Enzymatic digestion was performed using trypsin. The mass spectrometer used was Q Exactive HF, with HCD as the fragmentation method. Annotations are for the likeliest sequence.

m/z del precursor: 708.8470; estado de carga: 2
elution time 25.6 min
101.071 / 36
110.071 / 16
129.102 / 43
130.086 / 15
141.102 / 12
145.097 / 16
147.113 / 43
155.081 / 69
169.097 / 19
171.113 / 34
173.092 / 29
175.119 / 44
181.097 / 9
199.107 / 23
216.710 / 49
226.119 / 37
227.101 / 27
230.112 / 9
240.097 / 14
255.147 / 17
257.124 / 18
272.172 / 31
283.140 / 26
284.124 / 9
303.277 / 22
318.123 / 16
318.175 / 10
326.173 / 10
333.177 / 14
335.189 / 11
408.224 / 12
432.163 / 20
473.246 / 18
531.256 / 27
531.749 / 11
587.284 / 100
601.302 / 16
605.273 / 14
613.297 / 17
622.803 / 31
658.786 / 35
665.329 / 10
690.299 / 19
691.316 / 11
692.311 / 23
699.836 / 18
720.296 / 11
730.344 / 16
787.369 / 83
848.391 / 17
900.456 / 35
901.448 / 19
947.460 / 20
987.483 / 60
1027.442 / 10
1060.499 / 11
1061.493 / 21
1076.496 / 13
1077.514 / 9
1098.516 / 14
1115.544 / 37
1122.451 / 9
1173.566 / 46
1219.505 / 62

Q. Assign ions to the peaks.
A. 147.113 [y1] | 333.177 [y3] | 720.296 [y6] | 848.391 [y7] | 947.460 [y8] | 1076.496 [y9] | 1173.566 [y10] | 587.284 [y10++] | 622.803 [y11++] | 173.092 [b2] | 129.102 [y1-H2O] | 130.086 [y1-NH3] | 155.081 [b2-H2O] | 226.119 [b3-H2O] | 145.097 [a2] | 699.836 [parent-H2O++] | 326.173 [internal PEV]

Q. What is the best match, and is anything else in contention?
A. ATAPEVKEEEGEK [very high]

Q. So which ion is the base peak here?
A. m/z 587.284 represents y10++, namely the last 10 residues (PEVKEEEGEK), charge 2+.

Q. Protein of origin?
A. Neurofilament medium polypeptide (NEFM, P07197), residues 515 to 527.

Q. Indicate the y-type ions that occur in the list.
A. y1, y3, y6, y7, y8, y9, y10 and y11.

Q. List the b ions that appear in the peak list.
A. b2.